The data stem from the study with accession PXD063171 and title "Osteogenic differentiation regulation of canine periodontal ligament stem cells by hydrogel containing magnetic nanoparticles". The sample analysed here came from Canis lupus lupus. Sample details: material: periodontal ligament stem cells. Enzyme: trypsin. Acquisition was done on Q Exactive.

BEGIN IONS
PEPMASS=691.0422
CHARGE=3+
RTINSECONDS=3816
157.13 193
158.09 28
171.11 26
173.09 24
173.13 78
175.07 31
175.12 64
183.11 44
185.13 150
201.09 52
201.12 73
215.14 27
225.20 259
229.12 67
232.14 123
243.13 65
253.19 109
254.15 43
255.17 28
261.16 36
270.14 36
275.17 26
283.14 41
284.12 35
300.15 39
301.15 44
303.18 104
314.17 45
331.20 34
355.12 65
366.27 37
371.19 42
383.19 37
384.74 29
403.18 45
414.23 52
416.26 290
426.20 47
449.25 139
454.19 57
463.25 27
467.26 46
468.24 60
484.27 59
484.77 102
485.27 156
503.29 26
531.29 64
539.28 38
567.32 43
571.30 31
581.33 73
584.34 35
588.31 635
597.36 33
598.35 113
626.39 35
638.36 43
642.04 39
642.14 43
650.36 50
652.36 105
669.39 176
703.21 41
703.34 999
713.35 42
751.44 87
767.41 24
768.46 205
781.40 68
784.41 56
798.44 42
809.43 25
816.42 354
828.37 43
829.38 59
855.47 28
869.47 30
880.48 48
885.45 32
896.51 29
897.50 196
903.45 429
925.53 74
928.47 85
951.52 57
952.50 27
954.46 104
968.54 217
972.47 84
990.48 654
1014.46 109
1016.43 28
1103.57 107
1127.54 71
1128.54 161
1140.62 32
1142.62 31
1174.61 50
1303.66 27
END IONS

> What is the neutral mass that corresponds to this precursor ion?
Result 2070.105 Da; calc: (m/z − 1.00728) × 3.

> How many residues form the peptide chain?
Peptide length = 20 residues.

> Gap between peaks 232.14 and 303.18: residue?
Peak-to-peak difference 71.04; matches alanine (A), residue mass 71.04.

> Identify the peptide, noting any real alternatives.
1) AIEK(+43.01)LAVEALSSLDGDLAGR - fairly confident

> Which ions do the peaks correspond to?
175.12 y1 | 232.14 y2 | 303.18 y3 | 416.26 y4 | 531.29 y5 | 588.31 y6 | 703.34 y7 | 816.42 y8 | 903.45 y9 | 990.48 y10 | 1103.57 y11 | 1174.61 y12 | 185.13 b2 | 314.17 b3 | 485.27 b4 | 598.35 b5 | 669.39 b6 | 768.46 b7 | 384.74 b7²⁺ | 897.50 b8 | 449.25 b8²⁺ | 968.54 b9 | 484.77 b9²⁺ | 158.09 y1-NH3 | 885.45 y9-H2O | 972.47 y10-H2O | 467.26 b4-H2O | 468.24 b4-NH3 | 581.33 b5-NH3 | 652.36 b6-NH3 | 751.44 b7-NH3 | 880.48 b8-NH3 | 951.52 b9-NH3 | 157.13 a2 | 171.11 internal AV | 173.09 internal EA-CO | 173.13 internal LS-CO | 175.07 internal SS | 183.11 internal LS-H2O | 201.09 internal EA | 201.12 internal LS | 215.14 internal IE-CO | 229.12 internal VE | 243.13 internal IE | 283.14 internal EK(+43.01)-H2O | 301.15 internal EK(+43.01) | 371.19 internal AVEA | 403.18 internal SSLD | 414.23 internal IEK(+43.01)